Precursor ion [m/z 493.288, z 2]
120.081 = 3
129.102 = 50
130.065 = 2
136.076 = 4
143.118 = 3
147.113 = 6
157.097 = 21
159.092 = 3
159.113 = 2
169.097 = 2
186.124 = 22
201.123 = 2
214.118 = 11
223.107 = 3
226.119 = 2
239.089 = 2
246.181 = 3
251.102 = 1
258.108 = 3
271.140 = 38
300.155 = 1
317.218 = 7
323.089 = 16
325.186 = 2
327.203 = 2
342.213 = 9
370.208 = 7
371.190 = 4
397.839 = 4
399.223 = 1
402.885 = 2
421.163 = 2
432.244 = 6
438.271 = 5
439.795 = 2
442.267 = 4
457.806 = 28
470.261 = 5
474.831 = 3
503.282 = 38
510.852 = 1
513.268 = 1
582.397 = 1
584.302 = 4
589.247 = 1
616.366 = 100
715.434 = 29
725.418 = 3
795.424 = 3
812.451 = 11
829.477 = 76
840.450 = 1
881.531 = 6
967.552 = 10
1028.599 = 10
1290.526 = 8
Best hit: GVNVLADAVK
ID confidence: 99%
Mods: none | Formula: C43H76N12O14 | Monoisotopic mass: 984.5604 Da | Intensity explained: 75% | Backbone bonds with an ion: 8 of 9 | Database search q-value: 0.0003
Assignments: a2 = 129.102, y1 = 147.113, b2 = 157.097, int(VN-CO) = 186.124, int(VN) = 214.118, y2 = 246.181, int(ADA) = 258.108, b3 = 271.140, int(LAD) = 300.155, y3 = 317.218, int(NVL) = 327.203, a4 = 342.213, b4 = 370.208, int(LADA) = 371.190, int(VLAD) = 399.223, y4 = 432.244, y5 = 503.282, y6 = 616.366, y7 = 715.434, y8-NH3 = 812.451, y8 = 829.477

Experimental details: enzyme=trypsin. What were the spectra measured on? Orbitrap Fusion Lumos. Peaks come from MaxQuant's processed lists, in which most multiply charged fragments are given as 1+.